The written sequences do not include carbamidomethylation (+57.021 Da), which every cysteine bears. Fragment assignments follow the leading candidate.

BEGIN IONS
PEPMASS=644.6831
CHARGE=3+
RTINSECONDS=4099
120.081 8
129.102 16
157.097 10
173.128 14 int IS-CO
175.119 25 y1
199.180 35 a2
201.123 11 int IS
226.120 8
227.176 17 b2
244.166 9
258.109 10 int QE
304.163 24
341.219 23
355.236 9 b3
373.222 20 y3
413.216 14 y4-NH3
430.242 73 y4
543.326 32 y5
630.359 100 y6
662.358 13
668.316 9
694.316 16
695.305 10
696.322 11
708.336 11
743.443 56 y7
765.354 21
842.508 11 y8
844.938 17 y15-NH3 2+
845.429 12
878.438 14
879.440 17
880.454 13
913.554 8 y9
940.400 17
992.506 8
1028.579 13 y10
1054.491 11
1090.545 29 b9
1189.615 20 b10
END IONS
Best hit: LIQEYEKDAVISIGPTR
How sure: highly likely
Formula: C86H142N22O28 | Theoretical neutral mass: 1931.0364 Da | Explained intensity: 65% | Bond coverage: 11 of 16 | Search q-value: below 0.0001 | Protein match: Glycerophosphodiester phosphodiesterase family protein (TGME49_256090, S8F6R9) | Residues: 213-229 | Observed mass: 1931.027 Da | Order not fixed by the main ion series: E4-K7, P15-T16

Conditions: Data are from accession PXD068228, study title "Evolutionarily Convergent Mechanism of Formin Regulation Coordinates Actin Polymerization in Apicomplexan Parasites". The sample under study is from Toxoplasma gondii ME49. Recorded for this sample: strain: ME49; extract: in-gel tryptic digest. For digestion, trypsin was used. For these measurements the instrument was Orbitrap Eclipse.